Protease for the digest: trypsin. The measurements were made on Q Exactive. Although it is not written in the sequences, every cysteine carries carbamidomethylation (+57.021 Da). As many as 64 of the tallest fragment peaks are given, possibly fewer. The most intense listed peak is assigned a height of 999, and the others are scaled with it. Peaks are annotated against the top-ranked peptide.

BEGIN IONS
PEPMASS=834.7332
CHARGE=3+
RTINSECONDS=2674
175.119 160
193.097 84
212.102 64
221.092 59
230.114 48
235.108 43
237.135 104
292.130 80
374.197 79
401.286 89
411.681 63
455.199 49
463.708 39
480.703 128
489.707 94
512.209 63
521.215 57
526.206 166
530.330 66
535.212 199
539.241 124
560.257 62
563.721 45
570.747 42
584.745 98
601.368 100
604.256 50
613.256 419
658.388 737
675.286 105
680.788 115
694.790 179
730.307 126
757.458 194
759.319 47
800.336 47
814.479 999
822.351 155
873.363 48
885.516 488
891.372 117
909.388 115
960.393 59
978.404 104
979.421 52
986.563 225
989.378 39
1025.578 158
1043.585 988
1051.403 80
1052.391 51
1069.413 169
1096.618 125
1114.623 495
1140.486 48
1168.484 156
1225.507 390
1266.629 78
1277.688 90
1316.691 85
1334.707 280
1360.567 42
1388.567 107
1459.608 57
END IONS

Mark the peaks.
  175.12 y1
  401.29 y3
  530.33 y4
  601.37 y5
  658.39 y6
  757.46 y7
  814.48 y8
  885.52 y9
  986.56 y10
  1043.59 y11
  1114.62 y12
  1277.69 y13
  1334.71 y14
  237.14 b2
  374.20 b3
  560.26 b5
  675.29 b6
  822.35 b7
  411.68 b7^2
  909.39 b8
  455.20 b8^2
  1069.41 b9
  535.21 b9^2
  1168.48 b10
  584.75 b10^2
  1225.51 b11
  613.26 b11^2
  1388.57 b12
  694.79 b12^2
  1459.61 b13
  730.31 b13^2
  873.36 b17^2
  1025.58 y11-H2O
  1096.62 y12-H2O
  1316.69 y14-H2O
  891.37 b8-H2O
  1051.40 b9-H2O
  526.21 b9-H2O^2
  604.26 b11-H2O^2
  800.34 b15-H2O^2
  1140.49 a10
  1360.57 a12
  193.10 internal GY-CO
  212.10 internal AGT-H2O
  221.09 internal GY
  230.11 internal AGT
  235.11 internal FS
  292.13 internal GYA

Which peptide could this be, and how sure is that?
VHHADDFSCVGYAGTAGVGAELIR, probability 99%

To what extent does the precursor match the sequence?
Theoretical m/z 834.7325; mass error +0.8 ppm.

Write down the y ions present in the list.
y1, y3, y4, y5, y6, y7, y8, y9, y10, y11, y12, y13 and y14.

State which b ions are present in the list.
b2, b3, b5, b6, b7, b8, b9, b10, b11, b12, b13 and b17.

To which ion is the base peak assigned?
The ion y8 accounts for m/z 814.479: the last 8 residues (GVGAELIR), charge 1+.